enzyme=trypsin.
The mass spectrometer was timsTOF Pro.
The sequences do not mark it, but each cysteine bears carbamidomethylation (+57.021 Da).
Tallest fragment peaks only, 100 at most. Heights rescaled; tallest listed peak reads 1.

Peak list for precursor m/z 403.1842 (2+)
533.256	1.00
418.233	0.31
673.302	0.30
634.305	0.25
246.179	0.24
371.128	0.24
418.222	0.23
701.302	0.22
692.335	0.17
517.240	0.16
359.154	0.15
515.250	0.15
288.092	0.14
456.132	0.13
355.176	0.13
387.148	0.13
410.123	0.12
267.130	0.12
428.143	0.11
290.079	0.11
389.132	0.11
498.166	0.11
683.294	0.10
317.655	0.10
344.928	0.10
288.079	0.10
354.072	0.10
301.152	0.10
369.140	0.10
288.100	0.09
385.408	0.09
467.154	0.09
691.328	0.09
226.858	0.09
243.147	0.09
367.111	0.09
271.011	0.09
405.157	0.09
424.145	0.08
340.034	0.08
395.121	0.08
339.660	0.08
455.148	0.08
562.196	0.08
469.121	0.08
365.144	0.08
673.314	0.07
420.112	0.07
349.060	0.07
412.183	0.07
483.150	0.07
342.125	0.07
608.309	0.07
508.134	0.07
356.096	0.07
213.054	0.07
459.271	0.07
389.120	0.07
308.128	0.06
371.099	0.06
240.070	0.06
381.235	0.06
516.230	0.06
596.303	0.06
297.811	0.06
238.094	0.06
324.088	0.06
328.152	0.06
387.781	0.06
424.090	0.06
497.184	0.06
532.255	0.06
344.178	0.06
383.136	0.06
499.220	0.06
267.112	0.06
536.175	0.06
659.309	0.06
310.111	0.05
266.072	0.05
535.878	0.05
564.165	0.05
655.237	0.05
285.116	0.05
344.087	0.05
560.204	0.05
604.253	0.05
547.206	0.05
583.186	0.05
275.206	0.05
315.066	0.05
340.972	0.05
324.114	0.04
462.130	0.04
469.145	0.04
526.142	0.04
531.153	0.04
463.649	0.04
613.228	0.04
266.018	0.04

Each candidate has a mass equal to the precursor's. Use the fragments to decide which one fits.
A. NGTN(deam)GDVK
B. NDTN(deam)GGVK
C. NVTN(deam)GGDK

A (NGTN(deam)GDVK). A count of matched b and y ions gives 8 for A, 3 for B and 1 for C.

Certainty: probable, 90%
What each peak is: 246.18 = y2, 267.13 = y5 2+, 317.66 = y6 2+, 344.18 = y3-NH3, 387.15 = int N(deam)GDV, 389.13 = int TN(deam)GD, 418.23 = y4, 428.14 = b5-NH3, 515.25 = y5-H2O, 516.23 = y5-NH3, 533.26 = y5, 560.20 = b6, 634.31 = y6, 673.31 = y7-H2O, 691.33 = y7